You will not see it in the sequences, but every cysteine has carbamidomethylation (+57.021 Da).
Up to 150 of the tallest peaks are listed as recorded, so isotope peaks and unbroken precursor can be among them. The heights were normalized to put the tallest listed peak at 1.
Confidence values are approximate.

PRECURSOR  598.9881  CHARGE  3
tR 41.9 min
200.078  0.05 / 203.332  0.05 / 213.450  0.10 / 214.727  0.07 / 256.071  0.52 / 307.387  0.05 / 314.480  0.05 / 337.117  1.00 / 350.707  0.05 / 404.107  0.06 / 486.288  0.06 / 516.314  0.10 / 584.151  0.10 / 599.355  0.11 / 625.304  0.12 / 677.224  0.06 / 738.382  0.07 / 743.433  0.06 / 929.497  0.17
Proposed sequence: RPDQQLQGEGK[+42.0106]IIDR
Confidence: fairly confident
PTMs: acetylation on K11
Chemical formula: C75H127N25O26
Monoisotopic mass: 1793.9384 Da
Taxon: Homo sapiens
Precursor neutral mass: 1793.942 Da
What each peak is: y4 (516.314); y6 (743.433); y8 (929.497); b5 (625.304); b6 (738.382)

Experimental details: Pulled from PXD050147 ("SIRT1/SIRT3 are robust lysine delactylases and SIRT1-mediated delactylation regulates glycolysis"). The sample was obtained from Homo sapiens. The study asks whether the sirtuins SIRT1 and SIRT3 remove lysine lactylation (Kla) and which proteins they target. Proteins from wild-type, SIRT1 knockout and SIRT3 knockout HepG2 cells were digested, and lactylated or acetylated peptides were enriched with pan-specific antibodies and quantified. Proteolysis was carried out with trypsin. How were the spectra acquired? On Q Exactive HF, using HCD.